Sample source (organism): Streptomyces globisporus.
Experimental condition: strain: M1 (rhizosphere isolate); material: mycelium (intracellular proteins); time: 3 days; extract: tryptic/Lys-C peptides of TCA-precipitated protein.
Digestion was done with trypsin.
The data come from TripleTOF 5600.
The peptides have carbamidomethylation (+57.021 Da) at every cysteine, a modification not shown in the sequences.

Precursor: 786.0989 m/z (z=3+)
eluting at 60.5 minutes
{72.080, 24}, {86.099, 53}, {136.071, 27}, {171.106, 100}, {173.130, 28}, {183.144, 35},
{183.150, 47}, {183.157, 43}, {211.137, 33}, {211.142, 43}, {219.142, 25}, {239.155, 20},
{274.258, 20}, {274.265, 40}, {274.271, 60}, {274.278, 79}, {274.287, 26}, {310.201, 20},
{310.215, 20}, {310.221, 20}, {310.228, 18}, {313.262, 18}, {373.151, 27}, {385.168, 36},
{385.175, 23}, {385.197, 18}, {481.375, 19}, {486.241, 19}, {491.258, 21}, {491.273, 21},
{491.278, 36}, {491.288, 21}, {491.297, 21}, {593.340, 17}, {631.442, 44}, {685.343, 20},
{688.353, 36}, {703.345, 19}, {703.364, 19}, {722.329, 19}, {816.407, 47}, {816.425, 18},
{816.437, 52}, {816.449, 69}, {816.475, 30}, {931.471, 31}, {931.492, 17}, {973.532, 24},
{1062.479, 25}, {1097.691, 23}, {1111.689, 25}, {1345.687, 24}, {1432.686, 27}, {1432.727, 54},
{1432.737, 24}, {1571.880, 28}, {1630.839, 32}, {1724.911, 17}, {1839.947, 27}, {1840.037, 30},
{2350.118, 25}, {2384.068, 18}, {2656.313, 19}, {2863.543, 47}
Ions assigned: 491.28 -> y4; 703.36 -> y6; 816.44 -> y7; 931.47 -> y8; 1345.69 -> y12; 1432.73 -> y13; 1630.84 -> y15; 685.34 -> y6-H2O; 385.18 -> b4-H2O; 173.13 -> a2; 310.22 -> int(PIV); 72.08 -> imm V; 86.10 -> imm L/I
Sequences that fit:
* LSDSIPIVVSGLLMDLPDGMRK 90%
Mods: none | Chemical formula: C103H178N26O32S2 | Monoisotopic mass: 2355.2542 Da | Cleavages seen: 7 of 21 | Measured neutral mass: 2355.275 Da